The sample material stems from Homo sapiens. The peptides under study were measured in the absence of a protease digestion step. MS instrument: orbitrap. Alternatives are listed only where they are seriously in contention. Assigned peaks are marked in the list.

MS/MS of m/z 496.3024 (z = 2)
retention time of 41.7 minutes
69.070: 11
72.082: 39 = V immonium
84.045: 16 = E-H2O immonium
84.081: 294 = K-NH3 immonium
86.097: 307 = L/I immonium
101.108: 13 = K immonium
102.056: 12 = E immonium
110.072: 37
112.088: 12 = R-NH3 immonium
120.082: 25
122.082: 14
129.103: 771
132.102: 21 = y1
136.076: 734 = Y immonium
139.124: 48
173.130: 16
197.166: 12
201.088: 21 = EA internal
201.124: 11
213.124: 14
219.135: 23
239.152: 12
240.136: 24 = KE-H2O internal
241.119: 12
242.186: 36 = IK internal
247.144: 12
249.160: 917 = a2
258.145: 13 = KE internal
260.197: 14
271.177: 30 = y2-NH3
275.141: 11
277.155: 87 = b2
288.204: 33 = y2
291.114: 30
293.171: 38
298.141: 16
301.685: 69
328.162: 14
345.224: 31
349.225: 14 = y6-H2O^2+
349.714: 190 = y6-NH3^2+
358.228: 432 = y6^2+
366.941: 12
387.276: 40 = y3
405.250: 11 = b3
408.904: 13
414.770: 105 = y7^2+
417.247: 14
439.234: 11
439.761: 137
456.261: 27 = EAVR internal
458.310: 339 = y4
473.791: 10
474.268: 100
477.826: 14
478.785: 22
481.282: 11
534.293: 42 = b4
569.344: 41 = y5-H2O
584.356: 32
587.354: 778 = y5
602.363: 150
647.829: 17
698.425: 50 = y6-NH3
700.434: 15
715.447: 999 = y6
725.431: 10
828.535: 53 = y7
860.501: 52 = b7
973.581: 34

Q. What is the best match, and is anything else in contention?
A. YIKEAVRL [near certain]

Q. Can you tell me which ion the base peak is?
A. m/z 715.447 represents y6, namely the last 6 residues (KEAVRL), charge 1+.

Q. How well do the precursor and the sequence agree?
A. m/z (calc) = 496.3004; error = +4.1 ppm.